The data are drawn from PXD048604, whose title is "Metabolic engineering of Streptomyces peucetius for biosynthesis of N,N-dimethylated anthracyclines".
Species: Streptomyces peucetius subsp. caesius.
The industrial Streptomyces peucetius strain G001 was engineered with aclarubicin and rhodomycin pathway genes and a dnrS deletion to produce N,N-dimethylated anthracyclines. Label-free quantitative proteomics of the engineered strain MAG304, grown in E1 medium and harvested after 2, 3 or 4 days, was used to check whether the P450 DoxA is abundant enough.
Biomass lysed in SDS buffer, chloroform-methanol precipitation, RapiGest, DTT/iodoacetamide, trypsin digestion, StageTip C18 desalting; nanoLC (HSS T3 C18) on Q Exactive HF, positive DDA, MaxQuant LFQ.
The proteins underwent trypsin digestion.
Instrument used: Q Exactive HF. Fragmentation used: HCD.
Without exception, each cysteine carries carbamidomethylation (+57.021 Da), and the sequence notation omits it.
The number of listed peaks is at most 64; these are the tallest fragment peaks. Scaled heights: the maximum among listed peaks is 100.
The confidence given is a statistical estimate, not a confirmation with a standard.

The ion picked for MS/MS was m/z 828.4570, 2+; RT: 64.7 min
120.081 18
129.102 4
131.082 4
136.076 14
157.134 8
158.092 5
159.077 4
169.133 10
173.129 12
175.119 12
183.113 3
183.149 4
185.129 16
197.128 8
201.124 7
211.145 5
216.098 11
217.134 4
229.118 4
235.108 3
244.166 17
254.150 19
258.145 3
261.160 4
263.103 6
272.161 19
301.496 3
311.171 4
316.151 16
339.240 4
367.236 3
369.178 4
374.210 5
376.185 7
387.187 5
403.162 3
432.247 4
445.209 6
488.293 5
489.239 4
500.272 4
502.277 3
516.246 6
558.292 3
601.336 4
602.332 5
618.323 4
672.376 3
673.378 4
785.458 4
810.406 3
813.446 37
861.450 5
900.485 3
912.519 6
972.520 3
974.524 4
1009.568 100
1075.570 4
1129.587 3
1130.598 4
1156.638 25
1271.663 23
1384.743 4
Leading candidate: LASIDFPVPVEALER
How sure: very strong, 99%
PTMs: none
Theoretical neutral mass: 1654.8930 Da
Mass error: +3.9 ppm
Protein match: DEAD/DEAH box helicase (OGH68_06810, A0ABY6I5E1)
Position in protein: 636-650
Neutral mass: 1654.899 Da
Ions assigned:
120.081 18 F immonium
129.102 4 none
131.082 4 internal AS-28
136.076 14 none
157.134 8 a2
158.092 5 y1-17
159.077 4 internal AS
169.133 10 internal PV-28
173.129 12 internal SI-28
175.119 12 y1
183.113 3 internal SI-18
183.149 4 none
185.129 16 b2
197.128 8 internal PV
201.124 7 internal SI
211.145 5 none
216.098 11 none
217.134 4 none
229.118 4 internal ID
235.108 3 internal DF-28
244.166 17 a3
254.150 19 b3-18
258.145 3 none
261.160 4 none
263.103 6 internal DF
272.161 19 b3
301.496 3 none
311.171 4 none
316.151 16 internal SID
339.240 4 none
367.236 3 b4-18
369.178 4 none
374.210 5 none
376.185 7 internal IDF
387.187 5 internal ASID
403.162 3 none
432.247 4 none
445.209 6 none
488.293 5 none
489.239 4 none
500.272 4 b5
502.277 3 none
516.246 6 none
558.292 3 none
601.336 4 none
602.332 5 none
618.323 4 none
672.376 3 none
673.378 4 none
785.458 4 none
810.406 3 none
813.446 37 y7
861.450 5 none
900.485 3 none
912.519 6 y8
972.520 3 none
974.524 4 none
1009.568 100 y9
1075.570 4 none
1129.587 3 none
1130.598 4 none
1156.638 25 y10
1271.663 23 y11
1384.743 4 y12